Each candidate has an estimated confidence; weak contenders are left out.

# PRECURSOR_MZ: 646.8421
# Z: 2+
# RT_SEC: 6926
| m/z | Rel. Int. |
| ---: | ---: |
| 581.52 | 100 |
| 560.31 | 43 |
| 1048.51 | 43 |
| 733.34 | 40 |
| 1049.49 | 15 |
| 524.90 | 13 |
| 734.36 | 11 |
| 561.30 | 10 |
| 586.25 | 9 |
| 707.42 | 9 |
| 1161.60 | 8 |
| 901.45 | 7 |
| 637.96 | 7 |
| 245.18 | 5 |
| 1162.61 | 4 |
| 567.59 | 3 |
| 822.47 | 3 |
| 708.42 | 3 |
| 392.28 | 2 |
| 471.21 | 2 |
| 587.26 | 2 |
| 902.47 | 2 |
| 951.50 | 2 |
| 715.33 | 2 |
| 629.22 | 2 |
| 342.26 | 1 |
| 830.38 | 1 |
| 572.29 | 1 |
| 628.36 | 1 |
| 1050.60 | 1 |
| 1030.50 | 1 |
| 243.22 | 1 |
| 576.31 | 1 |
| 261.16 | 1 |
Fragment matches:
| m/z | ion |
|---|---|
| 245.18 | y2 |
| 392.28 | y3 |
| 560.31 | y5 |
| 707.42 | y6 |
| 822.47 | y7 |
| 471.21 | b4 |
| 586.25 | b5 |
| 733.34 | b6 |
| 830.38 | b7 |
| 901.45 | b8 |
| 1048.51 | b9 |
| 715.33 | b6-H2O |
| 1030.50 | b9-H2O |
| 637.96 | precursor-H2O++ |
| 561.30 | y5 M+1 |
| 587.26 | b5 M+1 |
| 708.42 | y6 M+1 |
| 734.36 | b6 M+1 |
| 902.47 | b8 M+1 |
| 1049.49 | b9 M+1 |
First choice: IEVEDFPAFIL
Confidence in the match: 99%
Mods: none | Calculated mass: 1291.6700 Da | Intensity explained: 61% | Bond coverage: 6 of 10 | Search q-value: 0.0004 | Residues the ladder does not order: I1-E4

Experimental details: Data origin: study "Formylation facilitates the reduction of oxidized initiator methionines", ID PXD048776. Sample: Escherichia coli. The study asks how formylation or acetylation of initiator methionines affects their oxidation and their enzymatic reduction by methionine sulfoxide reductases. These two runs appear to be in vitro assays of a formylated MobB N-terminal substrate reduced by MsrA or by MsrB. Conditions of this sample: method: C18 nanoLC, Orbitrap Fusion Lumos, positive mode, DDA CID. Protein cleavage by trypsin. Method used for fragmentation: CID. The fragment scans are low resolution (about ±0.5 m/z).